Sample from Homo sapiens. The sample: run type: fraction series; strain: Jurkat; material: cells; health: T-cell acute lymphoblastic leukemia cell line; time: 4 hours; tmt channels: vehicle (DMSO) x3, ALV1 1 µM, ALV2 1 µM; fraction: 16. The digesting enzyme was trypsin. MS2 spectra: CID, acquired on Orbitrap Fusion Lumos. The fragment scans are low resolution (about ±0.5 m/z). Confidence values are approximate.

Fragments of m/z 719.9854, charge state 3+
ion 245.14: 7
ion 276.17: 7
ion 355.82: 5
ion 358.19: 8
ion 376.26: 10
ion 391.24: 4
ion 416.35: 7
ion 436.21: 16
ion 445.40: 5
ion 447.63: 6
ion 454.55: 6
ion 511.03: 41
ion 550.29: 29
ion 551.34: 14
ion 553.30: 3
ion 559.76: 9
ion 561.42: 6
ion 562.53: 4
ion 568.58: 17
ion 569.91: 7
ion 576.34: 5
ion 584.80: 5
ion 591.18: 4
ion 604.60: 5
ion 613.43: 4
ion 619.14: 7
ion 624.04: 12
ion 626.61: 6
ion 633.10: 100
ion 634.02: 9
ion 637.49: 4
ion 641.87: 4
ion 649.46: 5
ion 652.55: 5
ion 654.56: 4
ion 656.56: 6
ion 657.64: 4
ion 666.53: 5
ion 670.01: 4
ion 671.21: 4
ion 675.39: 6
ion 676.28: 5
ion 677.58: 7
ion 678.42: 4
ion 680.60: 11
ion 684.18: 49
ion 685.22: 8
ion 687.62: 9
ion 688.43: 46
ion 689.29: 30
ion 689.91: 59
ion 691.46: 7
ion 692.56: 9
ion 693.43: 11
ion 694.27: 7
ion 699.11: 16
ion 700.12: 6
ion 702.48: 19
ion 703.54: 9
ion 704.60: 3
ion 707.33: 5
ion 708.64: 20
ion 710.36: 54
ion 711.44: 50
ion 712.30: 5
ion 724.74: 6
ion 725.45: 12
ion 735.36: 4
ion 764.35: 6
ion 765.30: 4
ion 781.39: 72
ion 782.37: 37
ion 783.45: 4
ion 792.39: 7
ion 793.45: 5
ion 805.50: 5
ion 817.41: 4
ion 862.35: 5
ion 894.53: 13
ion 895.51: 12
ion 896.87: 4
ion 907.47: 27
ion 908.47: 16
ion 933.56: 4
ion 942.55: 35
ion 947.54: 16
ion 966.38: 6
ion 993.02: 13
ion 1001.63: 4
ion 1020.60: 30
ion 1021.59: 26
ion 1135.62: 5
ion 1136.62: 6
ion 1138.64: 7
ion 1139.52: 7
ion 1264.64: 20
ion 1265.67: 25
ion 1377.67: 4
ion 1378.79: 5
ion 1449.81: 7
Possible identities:
1. [+229.1629]-SVC[+57.0215]DTDIDELAC[+57.0215]NC[+57.0215]TR, probability 99%
Mods: a TMT 6/10/11-plex tag on the N-terminus, carbamidomethylation on C3, carbamidomethylation on C12 and carbamidomethylation on C14
Theoretical neutral mass: 2156.9339 Da
Precursor error: +0.2 ppm
Intensity explained: 45%
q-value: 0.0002
Protein's organism: Homo sapiens
Order not fixed by the main ion series: S1-V2, C14-R16
Matched peaks: [(436.21, "y_3"), (550.29, "y_4"), (710.36, "y_5"), (781.39, "y_6"), (391.24, "y_6++"), (894.53, "y_7"), (1138.64, "y_9"), (569.91, "y_9++"), (684.18, "y_11++"), (416.35, "b_2"), (576.34, "b_3"), (691.46, "b_4"), (907.47, "b_6"), (1020.60, "b_7"), (511.03, "b_7++"), (1135.62, "b_8"), (568.58, "b_8++"), (1264.64, "b_9"), (633.10, "b_9++"), (1377.67, "b_10"), (624.04, "b_9-H2O++"), (680.60, "b_10-H2O++"), (551.34, "y_4 M+1"), (782.37, "y_6 M+1"), (908.47, "b_6 M+1")]